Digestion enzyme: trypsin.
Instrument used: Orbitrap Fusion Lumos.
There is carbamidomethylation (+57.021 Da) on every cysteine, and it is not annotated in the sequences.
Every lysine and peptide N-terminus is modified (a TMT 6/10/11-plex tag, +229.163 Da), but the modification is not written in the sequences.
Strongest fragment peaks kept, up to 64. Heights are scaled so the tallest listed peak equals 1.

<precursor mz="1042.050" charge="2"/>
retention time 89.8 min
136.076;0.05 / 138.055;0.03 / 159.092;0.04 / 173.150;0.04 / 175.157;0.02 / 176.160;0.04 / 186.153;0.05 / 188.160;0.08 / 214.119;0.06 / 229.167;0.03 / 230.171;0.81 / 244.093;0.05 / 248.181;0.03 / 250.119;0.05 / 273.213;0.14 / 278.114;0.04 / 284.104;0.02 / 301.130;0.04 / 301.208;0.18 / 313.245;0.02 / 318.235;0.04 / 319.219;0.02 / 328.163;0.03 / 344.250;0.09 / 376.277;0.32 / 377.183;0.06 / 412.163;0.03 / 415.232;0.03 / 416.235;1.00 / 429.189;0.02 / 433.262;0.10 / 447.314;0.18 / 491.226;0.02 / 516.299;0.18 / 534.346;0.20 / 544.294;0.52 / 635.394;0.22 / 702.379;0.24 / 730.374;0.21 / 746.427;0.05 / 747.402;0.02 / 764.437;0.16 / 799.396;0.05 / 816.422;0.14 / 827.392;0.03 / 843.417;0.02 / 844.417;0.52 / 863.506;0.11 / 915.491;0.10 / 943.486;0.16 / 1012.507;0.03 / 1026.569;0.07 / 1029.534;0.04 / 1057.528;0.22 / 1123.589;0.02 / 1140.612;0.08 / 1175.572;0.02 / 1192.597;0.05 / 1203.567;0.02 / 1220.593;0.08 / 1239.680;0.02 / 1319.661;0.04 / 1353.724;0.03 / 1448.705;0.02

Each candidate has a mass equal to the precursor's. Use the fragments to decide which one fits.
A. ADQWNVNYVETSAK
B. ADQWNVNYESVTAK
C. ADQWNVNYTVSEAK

Choose A, ADQWNVNYVETSAK. The number of matched b and y ions is 20 for A, 15 for B and 15 for C.

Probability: 99%
Fragment matches: {"b2": 416.235, "tag ion": 230.171, "b5": 844.417, "b3": 544.294, "y1": 376.277, "a4": 702.379, "y4": 635.394, "b7": 1057.528, "b4": 730.374, "y3": 534.346, "y2": 447.314, "a3": 516.299, "b1": 301.208, "y5": 764.437, "b6": 943.486, "a1": 273.213, "a5": 816.422, "y6": 863.506, "a6": 915.491, "y8": 1140.612, "b8": 1220.593, "y7": 1026.569, "internal-NV": 214.119, "internal-VNY": 377.183, "y5-H2O": 746.427, "a8": 1192.597, "internal-DQ": 244.093, "internal-NY-CO": 250.119, "imm(Y)": 136.076, "internal-NY": 278.114, "internal-WN": 301.130, "imm(W)": 159.092, "a7": 1029.534, "b9": 1319.661, "b5-NH3": 827.392, "internal-NVN": 328.163, "y10": 1353.724, "y9": 1239.680, "internal-NVNY": 491.226, "b8-NH3": 1203.567, "b10": 1448.705, "internal-QWN": 429.189, "y8-NH3": 1123.589}